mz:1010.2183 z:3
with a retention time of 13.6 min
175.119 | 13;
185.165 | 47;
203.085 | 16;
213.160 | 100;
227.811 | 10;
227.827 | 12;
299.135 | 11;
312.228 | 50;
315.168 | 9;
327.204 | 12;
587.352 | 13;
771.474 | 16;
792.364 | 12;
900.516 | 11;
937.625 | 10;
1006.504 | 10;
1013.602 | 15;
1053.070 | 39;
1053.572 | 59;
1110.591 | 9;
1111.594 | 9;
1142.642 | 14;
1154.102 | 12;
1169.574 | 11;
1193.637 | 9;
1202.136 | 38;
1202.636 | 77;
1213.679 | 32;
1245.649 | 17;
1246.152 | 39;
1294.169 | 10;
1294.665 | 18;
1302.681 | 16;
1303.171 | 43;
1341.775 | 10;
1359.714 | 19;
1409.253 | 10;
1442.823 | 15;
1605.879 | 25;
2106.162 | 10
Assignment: LVVLNSPSNPTGMIYTKAELEALAEVLR
Reliability: 99%
Lower-ranked matches: n/a
PTMs: none
Molecular formula: C135H226N34O42S
Monoisotopic mass: 3027.6315 Da
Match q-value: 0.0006
Observed mass: 3027.633 Da
Order not fixed by the main ion series: L1-V2, P7-N9, P10-I14, A22-L23, A24-L27
Marked peaks:
- y1+, 175.119
- y5+, 587.352
- y7+, 771.474
- y8+, 900.516
- y9+, 1013.602
- y10+, 1142.642
- y11+, 1213.679
- y12+, 1341.775
- y13+, 1442.823
- y14+, 1605.879
- y19++, 1053.070
- y22++, 1202.136
- y23++, 1245.649
- y24++, 1302.681
- b2+, 213.160
- b3+, 312.228
- y24-NH3++, 1294.169
- a2+, 185.165
- int(NSP), 299.135
- int(LNS), 315.168
- int(VLN), 327.204
- y19++ iso1, 1053.572
- y22++ iso1, 1202.636
- y23++ iso1, 1246.152
- y24-NH3++ iso1, 1294.665

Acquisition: Digestion protease: trypsin. Run on Orbitrap Exploris 240.